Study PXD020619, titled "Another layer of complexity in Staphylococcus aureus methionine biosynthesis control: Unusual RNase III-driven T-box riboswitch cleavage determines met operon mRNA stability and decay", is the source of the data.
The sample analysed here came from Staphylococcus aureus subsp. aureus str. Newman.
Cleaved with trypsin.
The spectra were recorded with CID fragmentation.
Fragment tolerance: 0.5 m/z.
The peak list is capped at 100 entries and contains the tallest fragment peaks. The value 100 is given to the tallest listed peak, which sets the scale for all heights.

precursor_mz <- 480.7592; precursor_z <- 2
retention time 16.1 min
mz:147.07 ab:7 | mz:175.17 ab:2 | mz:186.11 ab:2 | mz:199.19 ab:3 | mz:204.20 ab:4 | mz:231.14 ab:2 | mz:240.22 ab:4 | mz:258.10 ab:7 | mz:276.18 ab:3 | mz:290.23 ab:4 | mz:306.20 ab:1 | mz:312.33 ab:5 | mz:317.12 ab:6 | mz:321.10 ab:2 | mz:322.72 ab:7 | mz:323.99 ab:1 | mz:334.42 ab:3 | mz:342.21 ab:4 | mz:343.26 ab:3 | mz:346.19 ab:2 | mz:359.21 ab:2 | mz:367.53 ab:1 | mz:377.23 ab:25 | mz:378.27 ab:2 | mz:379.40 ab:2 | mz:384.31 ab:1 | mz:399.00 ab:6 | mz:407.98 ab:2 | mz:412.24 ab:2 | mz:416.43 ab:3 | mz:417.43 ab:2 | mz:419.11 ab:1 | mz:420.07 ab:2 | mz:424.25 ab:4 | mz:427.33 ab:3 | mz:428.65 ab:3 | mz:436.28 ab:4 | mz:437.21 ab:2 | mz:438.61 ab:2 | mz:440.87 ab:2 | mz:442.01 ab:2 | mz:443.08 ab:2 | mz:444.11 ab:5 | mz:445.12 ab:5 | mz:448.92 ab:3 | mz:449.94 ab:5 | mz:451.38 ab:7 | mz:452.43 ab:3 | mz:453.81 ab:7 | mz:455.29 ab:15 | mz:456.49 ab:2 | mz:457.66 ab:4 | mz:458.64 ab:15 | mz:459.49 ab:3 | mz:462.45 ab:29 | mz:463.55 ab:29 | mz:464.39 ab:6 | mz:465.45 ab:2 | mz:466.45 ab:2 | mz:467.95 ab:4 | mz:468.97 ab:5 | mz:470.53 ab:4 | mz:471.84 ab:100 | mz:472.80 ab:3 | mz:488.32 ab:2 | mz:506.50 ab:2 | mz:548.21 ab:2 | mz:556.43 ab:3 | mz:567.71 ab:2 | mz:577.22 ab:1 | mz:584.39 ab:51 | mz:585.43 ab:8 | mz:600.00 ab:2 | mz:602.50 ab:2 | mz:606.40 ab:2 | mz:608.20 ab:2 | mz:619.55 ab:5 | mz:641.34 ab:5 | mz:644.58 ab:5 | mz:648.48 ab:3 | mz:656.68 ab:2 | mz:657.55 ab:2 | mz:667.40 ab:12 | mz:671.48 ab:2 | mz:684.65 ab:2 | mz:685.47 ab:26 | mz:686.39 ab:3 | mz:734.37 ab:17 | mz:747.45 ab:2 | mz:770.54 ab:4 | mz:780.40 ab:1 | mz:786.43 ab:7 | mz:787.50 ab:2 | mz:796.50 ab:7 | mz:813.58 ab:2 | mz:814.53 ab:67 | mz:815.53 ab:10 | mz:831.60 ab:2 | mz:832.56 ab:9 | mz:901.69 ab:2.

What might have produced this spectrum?
1) (cam)-RQLETEK (confidence 85%)

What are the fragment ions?
y1	147.07
y2	276.18
b2	342.21
y3-H2O	359.21
y3	377.23
y3 M+1	378.27
a3	427.33
b3	455.29
b3 M+1	456.49
parent-H2O++	471.84
b4	584.39
b4 M+1	585.43
b5-H2O	667.40
b5	685.47
b5 M+1	686.39
b6-H2O	796.50
b6	814.53
b6 M+1	815.53

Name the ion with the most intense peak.
m/z 471.84: parent-H2O++, the whole peptide after loss of water.

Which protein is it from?
Small ribosomal subunit protein bS1 (rpsA, Q99U14), residues 90 to 96.